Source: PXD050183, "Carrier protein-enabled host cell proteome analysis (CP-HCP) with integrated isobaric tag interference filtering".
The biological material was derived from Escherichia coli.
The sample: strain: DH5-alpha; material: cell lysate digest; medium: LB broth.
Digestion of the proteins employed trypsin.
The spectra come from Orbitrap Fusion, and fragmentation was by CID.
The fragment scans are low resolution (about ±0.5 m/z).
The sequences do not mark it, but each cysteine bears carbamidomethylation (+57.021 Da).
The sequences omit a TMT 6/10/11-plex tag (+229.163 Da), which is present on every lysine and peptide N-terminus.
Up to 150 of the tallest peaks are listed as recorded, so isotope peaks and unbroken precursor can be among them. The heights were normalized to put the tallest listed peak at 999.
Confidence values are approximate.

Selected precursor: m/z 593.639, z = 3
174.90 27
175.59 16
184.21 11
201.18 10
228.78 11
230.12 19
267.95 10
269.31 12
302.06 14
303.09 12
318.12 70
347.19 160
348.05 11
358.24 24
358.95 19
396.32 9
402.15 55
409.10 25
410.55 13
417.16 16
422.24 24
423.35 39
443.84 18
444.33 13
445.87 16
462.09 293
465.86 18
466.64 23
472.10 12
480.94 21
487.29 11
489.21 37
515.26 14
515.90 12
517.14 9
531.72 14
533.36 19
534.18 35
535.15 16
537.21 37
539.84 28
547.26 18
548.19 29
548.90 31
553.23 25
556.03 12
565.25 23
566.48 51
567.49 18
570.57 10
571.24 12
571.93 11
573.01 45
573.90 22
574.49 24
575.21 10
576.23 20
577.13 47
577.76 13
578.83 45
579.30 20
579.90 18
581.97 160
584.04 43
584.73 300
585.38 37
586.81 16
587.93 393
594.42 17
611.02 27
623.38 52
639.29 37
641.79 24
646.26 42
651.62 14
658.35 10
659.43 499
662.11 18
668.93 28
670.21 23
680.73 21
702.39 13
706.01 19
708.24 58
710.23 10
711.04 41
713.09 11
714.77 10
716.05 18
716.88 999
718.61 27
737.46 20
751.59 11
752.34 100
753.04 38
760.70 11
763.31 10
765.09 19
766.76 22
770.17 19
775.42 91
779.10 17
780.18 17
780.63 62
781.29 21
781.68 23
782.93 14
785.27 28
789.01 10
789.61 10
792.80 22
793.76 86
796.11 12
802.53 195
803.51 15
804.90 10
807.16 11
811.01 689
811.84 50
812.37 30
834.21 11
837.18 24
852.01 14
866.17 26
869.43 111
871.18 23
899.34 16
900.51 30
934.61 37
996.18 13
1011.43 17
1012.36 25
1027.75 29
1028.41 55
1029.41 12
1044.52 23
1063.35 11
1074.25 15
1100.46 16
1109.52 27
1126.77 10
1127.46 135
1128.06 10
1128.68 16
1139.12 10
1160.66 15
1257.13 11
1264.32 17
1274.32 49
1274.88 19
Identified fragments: 347.19 [y3 +ATR], 462.09 [y4 +D], 577.13 [y5 +D], 711.04 [y10^2], 537.21 [b5^2], 659.43 [b7^2 +ED], 716.88 [b8^2 +D], 752.34 [b9^2 +A], 793.76 [b10-H2O^2], 587.93 [p-H2O^3]
Peptide candidates:
1. EKENNEDDATR 99%
Modified residues: only the fixed ones | Theoretical neutral mass: 1777.8848 Da | Intensity explained: 37% | Protein's organism: Escherichia coli | Measured neutral mass: 1777.895 Da